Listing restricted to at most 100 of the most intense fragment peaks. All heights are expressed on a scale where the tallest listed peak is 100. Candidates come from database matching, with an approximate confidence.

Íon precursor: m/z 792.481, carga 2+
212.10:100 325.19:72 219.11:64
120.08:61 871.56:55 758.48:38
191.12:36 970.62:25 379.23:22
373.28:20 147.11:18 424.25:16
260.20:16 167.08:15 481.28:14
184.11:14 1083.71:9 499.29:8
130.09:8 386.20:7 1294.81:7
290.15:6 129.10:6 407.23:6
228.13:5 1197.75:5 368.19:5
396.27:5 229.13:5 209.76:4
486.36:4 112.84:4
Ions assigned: 147.11 y(1), 260.20 y(2), 373.28 y(3), 486.36 y(4), 758.48 y(7), 871.56 y(8), 970.62 y(9), 1083.71 y(10), 1197.75 y(11), 1294.81 y(12), 219.11 b(2), 290.15 b(3), 129.10 y(1)-H2O, 130.09 y(1)-NH3, 191.12 a(2), 184.11 int. PN-CO, 212.10 int. PN, 228.13 int. NL, 325.19 int. PNL, 386.20 int. LGNT, 424.25 int. PNLV, 120.08 Imm-F
Ranked matches:
* FAAPNLVLGNTILLK (0.99)
Mods: none | Share of listed intensity explained: 87% | Bonds covered: 11 of 14 | Order not fixed by the main ion series: F1-A2, G9-T11

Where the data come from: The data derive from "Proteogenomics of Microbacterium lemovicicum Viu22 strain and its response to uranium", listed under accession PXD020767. Species: Microbacterium sp. LEw-1055. Proteins separated by SDS-PAGE, bands sliced and digested with trypsin; peptides analysed by nanoLC-MS/MS on a Q Exactive HF with a 180-min gradient. Experimental condition: strain: Viu22. Cleavage enzyme: trypsin. The peptides were measured on Q Exactive HF.